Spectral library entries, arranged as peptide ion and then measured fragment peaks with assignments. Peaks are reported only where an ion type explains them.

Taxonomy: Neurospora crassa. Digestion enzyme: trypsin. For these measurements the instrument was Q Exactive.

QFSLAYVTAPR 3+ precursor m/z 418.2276
101.071 [1119][a1] 112.087 [729][Imm-R-NH3] 120.081 [10000][Imm-F] 136.076 [8447][Imm-Y] 158.092 [1235][y1-NH3] 173.128 [7720][int(SL-CO)]
175.119 [6865][y1] 201.123 [2832][int(SL)] 255.145 [2932][y2-NH3] 272.174 [2340][y2] 343.209 [1527][y3] 444.254 [7334][y4]
543.325 [1494][y5]
Confidence in the match: 0.99

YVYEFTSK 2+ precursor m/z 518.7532
120.081 [960][Imm-F] 129.102 [1384][y1-H2O] 130.086 [648][y1-NH3] 136.076 [10000][Imm-Y] 147.113 [1223][y1] 216.134 [489][y2-H2O]
234.145 [1312][y2] 235.144 [4910][a2] 249.122 [445][int(FT)] 263.139 [622][b2] 265.118 [779][int(YE-CO)] 293.113 [1589][int(YE)]
335.192 [1429][y3] 440.181 [373][int(YEF)] 464.250 [356][y4-H2O] 482.261 [1172][y4] 611.303 [464][y5] 774.367 [1412][y6]
Confidence in the match: 0.99

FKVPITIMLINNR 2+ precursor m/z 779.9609
120.081 [1357][Imm-F] 169.134 [239][int(VP-CO)] 175.119 [466][y1] 183.149 [2443][int(PI-CO)] 197.128 [328][int(VP)] 211.144 [869][int(PI)]
215.139 [280][int(IT)] 259.146 [238][b2-NH3] 276.170 [5020][b2] 289.160 [236][y2] 294.181 [670][int(PIT-H2O)] 312.191 [941][int(PIT)]
357.228 [1510][b3-H2O] 375.239 [5327][b3] 386.177 [310][y3-NH3] 403.205 [414][y3] 425.275 [486][int(PITI)] 472.257 [643][int(MLIN)]
516.288 [718][y4] 556.317 [515][int(PITIM)] 629.373 [937][y5] 669.399 [613][b6-NH3] 760.413 [1884][y6] 873.497 [1089][y7]
974.543 [2915][y8] 1087.627 [737][y9] 1166.675 [251][y10-H2O] 1167.652 [540][y10-NH3] 1184.680 [10000][y10] 1283.749 [1240][y11]
Confidence in the match: 0.99

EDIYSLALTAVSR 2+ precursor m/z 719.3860
136.076 [9741][Imm-Y] 157.133 [3042][int(LA-CO)] 175.119 [5513][y1] 185.128 [1720][int(LA)] 187.144 [2728][int(LT-CO)] 201.123 [3125][int(SL)]
215.138 [2430][int(LT)] 217.081 [1717][a2] 227.066 [3425][b2-H2O] 245.076 [9669][b2] 358.161 [2674][b3] 533.303 [4708][y5]
646.388 [5687][y6] 717.424 [9779][y7] 830.511 [3897][y8] 917.540 [10000][y9] 1080.602 [6817][y10]
Confidence in the match: 0.99

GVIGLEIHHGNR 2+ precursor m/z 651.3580
110.071 [3579][Imm-H] 129.102 [9248][a2] 143.118 [1687][int(IG-CO)] 157.097 [2800][b2] 171.113 [2573][int(IG)] 175.119 [3975][y1]
270.181 [1320][b3] 275.124 [1240][int(HH)] 299.208 [1914][a4] 300.156 [1599][int(GLE)] 327.203 [3425][b4] 346.183 [4985][y3]
380.194 [1334][int(EIH)] 413.240 [1344][int(IGLE)] 422.710 [1154][y7-H2O^2+] 466.214 [1515][y4-NH3] 483.242 [8257][y4] 516.771 [3257][y9^2+]
573.312 [2284][y10^2+] 620.301 [9365][y5] 733.383 [6821][y6] 862.426 [7251][y7] 975.511 [2355][y8] 1015.508 [1252][y9-NH3]
1032.532 [10000][y9] 1145.610 [2094][y10]
Confidence in the match: 0.99